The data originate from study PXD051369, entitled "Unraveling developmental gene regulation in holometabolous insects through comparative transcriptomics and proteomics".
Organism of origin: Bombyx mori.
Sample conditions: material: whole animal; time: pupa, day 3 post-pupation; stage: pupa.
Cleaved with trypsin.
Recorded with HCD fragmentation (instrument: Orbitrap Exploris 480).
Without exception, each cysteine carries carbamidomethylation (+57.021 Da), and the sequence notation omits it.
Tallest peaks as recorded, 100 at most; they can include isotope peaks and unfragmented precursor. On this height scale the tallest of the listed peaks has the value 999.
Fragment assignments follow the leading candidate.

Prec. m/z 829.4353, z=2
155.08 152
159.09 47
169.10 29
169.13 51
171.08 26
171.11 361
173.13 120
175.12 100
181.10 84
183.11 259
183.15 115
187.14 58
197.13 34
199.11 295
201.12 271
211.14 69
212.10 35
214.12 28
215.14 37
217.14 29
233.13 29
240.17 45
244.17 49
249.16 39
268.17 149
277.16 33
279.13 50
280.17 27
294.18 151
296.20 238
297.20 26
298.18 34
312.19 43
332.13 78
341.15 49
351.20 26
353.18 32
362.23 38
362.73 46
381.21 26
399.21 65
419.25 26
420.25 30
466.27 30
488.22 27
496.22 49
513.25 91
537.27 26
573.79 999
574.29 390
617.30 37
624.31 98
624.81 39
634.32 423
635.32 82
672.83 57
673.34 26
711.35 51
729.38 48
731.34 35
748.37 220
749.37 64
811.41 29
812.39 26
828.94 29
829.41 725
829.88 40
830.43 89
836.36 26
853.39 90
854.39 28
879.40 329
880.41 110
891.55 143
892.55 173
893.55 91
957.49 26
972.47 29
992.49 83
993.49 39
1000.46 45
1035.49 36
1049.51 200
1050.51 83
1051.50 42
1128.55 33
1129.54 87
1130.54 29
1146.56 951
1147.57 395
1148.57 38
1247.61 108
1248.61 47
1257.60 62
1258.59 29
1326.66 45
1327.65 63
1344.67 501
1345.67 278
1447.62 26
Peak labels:
| m/z | ion |
|---|---|
| 294.18 | y(2) |
| 537.27 | y(4) |
| 634.32 | y(5) |
| 748.37 | y(6) |
| 879.40 | y(7) |
| 992.49 | y(8) |
| 1049.51 | y(9) |
| 1146.56 | y(10) |
| 573.79 | y(10) 2+ |
| 1247.61 | y(11) |
| 624.31 | y(11) 2+ |
| 1344.67 | y(12) |
| 672.83 | y(12) 2+ |
| 729.38 | y(13) 2+ |
| 201.12 | b(2) |
| 277.16 | y(2)-NH3 |
| 617.30 | y(5)-NH3 |
| 731.34 | y(6)-NH3 |
| 1128.55 | y(10)-H2O |
| 1129.54 | y(10)-NH3 |
| 1326.66 | y(12)-H2O |
| 183.11 | b(2)-H2O |
| 296.20 | b(3)-H2O |
| 173.13 | a(2) |
| 155.08 | internal PG |
| 171.11 | internal GI |
| 181.10 | internal PT-H2O |
| 183.15 | internal IP-CO |
| 187.14 | internal TI-CO |
| 197.13 | internal TI-H2O |
| 199.11 | internal PT |
| 211.14 | internal IP |
| 212.10 | internal NP |
| 215.14 | internal TI |
| 268.17 | internal PGI |
| 312.19 | internal TIP |
| 341.15 | internal PNE |
| 353.18 | internal PTPG |
| 399.21 | internal PGIM |
| 466.27 | internal PTPGI |
| 488.22 | internal PNEF |
| 513.25 | internal PGIMN |
| 297.20 | b(3)-H2O M+1 |
| 574.29 | y(10) 2+ M+1 |
| 624.81 | y(11) 2+ M+1 |
| 635.32 | y(5) M+1 |
| 673.34 | y(12) 2+ M+1 |
| 749.37 | y(6) M+1 |
| 880.41 | y(7) M+1 |
| 993.49 | y(8) M+1 |
| 1050.51 | y(9) M+1 |
| 1130.54 | y(10)-NH3 M+1 |
| 1147.57 | y(10) M+1 |
| 1148.57 | y(10) M+2 |
| 1248.61 | y(11) M+1 |
| 1327.65 | y(12)-H2O M+1 |
| 1345.67 | y(12) M+1 |
Best candidate: VTIPTPGIMNPNEFK
P(correct): 0.99
Competing matches: none
Chemical formula: C75H120N18O22S
Monoisotopic mass: 1656.8545 Da
Matched intensity: 76%
Bonds covered: 11 of 14
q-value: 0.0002
Observed mass: 1656.856 Da
Residues the ladder does not order: V1-T2, N12-E13, F14-K15